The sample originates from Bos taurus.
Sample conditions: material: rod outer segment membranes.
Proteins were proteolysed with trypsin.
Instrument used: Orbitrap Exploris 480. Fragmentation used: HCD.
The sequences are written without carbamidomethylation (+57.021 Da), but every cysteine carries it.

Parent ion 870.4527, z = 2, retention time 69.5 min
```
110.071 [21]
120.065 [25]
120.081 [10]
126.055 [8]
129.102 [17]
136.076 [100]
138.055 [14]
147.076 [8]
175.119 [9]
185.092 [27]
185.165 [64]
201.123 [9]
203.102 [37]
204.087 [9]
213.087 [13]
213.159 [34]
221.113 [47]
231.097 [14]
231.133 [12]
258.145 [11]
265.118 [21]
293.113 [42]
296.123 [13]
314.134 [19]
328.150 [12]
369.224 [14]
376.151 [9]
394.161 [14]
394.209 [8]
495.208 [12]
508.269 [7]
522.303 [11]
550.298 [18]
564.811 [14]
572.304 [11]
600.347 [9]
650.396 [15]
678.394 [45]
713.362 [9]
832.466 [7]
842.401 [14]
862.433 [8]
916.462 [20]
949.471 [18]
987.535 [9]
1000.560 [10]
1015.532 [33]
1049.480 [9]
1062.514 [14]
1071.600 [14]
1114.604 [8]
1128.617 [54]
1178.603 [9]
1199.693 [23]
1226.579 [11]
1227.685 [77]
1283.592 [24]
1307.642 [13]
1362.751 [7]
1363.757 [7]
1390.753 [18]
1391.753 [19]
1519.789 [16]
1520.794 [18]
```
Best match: LVSGIAHPGPAAGVYETT
Reliability: high, 99%
PTMs: none | Formula: C78H122N20O25 | Mass error: +1.1 ppm | Bonds covered: 10 of 17 | From protein: Lectin, mannose binding 1 (LMAN1, F1ME46) | Position in protein: 474-491 | Protein's organism: Bos taurus | Observed mass: 1738.891 Da | Cleavage: one end was not made by the enzyme | Residues whose order the peaks leave open: L1-V2, S3-H7, P8-G9, P10-A11
Labelled peaks:
mz,ion
136.076,imm. Y
1227.685,b14
185.165,a2
1128.617,b13
221.113,y2
678.394,b7
293.113,int(YE)
203.102,y2-H2O
213.159,b2
120.065,y1
1199.693,a14
265.118,int(YE-CO)
110.071,imm. H
1391.753,b15 isotope
1390.753,b15
1520.794,b16 isotope
1519.789,b16
650.396,a7
1062.514,y11
564.811,b13^2+
1071.600,b12
394.161,int(YET)
231.097,int(ET)
213.087,int(ET-H2O)
495.208,y4-H2O
258.145,int(SGI)
1000.560,b11
376.151,int(YET-H2O)
394.209,int(PGPAA)
832.466,b9
1363.757,a15 isotope
1362.751,a15